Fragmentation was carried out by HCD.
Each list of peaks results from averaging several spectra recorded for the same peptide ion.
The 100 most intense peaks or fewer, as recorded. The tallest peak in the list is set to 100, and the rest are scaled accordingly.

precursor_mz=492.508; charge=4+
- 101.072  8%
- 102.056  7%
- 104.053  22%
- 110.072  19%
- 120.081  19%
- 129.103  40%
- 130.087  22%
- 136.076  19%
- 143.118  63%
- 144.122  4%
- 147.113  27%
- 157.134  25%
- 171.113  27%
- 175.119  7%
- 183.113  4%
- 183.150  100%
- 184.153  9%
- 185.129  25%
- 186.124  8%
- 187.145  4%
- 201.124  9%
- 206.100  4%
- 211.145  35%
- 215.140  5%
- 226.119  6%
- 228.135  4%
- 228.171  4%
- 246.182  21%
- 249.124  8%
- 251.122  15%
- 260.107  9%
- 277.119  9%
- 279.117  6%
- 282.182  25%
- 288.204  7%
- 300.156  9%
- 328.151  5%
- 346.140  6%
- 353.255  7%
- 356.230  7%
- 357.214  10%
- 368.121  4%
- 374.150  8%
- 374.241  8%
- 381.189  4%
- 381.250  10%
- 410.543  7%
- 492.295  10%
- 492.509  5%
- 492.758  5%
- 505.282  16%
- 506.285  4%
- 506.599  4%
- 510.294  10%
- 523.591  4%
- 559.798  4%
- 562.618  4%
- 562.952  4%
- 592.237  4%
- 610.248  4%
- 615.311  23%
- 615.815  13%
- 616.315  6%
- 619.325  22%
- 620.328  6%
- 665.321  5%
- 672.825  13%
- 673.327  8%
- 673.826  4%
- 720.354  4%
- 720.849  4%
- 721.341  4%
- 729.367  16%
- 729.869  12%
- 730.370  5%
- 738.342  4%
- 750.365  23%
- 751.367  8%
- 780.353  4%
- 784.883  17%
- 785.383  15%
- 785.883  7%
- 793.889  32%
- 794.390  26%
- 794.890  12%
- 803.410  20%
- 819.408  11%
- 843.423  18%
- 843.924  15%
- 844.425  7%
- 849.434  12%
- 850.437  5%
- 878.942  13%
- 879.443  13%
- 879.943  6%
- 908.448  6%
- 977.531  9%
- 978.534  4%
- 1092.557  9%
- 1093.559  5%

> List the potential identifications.
1) PLAVELDHDKVMNMQVK - 99%

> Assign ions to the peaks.
a2 at 183.15 | int. AV-CO at 143.12 | y1-H2O at 129.10 | b2 at 211.15 | y13++ at 793.89 | int. AV at 171.11 | y1 at 147.11 | y13++ isotope at 794.39 | b3 at 282.18 | int. LA at 185.13 | int. LA-CO at 157.13 | y6 at 750.37 | y10++ at 615.31 | y5 at 619.33 | y1-NH3 at 130.09 | imm M at 104.05 | y2 at 246.18 | imm H at 110.07 | y14++ at 843.42 | y13-H2O++ at 784.88 | y4 at 505.28 | y12++ at 729.37 | y13-H2O++ isotope at 785.38 | y14++ isotope at 843.92 | y15++ at 878.94 | y11++ at 672.83 | y10++ isotope at 615.82 | y15++ isotope at 879.44 | y12++ isotope at 729.87 | y13++ 2nd isotope at 794.89 | y7 at 849.43 | b4 at 381.25 | b5 at 510.29 | y3-NH3 at 357.21 | a2 isotope at 184.15 | y8 at 977.53 | y9 at 1092.56 | int. MQ at 260.11 | int. AVE at 300.16 | imm Q at 101.07 | y3 at 374.24 | y11++ isotope at 673.33 | int. NMQ at 374.15 | y6 isotope at 751.37 | y13-H2O++ 2nd isotope at 785.88 | imm E at 102.06 | y3-H2O at 356.23 | y14++ 2nd isotope at 844.43 | a4 at 353.26 | y10+++ at 410.54 | y15++ 2nd isotope at 879.94 | y5 isotope at 620.33 | y10++ 2nd isotope at 616.32 | y12++ 2nd isotope at 730.37 | y9 isotope at 1093.56 | parent++++ isotope at 492.76 | parent++++ at 492.51 | y7 isotope at 850.44 | y12-NH3++ at 720.85 | int. DHD at 368.12 | y8 isotope at 978.53 | y14+++ at 562.62 | y11++ 2nd isotope at 673.83 | int. AV-CO isotope at 144.12 | int. QV at 228.14 | y14+++ isotope at 562.95 | b10++ at 559.80 | y4 isotope at 506.29 | y12-NH3++ isotope at 721.34 | int. HDK at 381.19 | y2-H2O at 228.17

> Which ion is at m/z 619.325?
Identity of m/z 619.325: y5 - the last 5 residues (NMQVK), charge 1+.

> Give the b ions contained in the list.
b2, b3, b4, b5 and b10.

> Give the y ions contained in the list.
y1, y2, y3, y4, y5, y6, y7, y8, y9, y10, y11, y12, y13, y14 and y15.